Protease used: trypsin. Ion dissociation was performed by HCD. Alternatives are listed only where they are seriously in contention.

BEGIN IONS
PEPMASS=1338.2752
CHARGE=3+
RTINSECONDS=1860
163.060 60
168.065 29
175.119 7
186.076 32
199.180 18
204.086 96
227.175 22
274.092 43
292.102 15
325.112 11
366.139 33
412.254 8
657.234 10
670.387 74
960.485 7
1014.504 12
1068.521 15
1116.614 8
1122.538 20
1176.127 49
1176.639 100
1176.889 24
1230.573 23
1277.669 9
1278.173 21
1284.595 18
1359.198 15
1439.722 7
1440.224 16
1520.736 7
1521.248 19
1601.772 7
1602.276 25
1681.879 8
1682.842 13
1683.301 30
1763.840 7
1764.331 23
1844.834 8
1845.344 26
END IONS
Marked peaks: no assignments
Candidates: unassigned
Observed mass: 4011.804 Da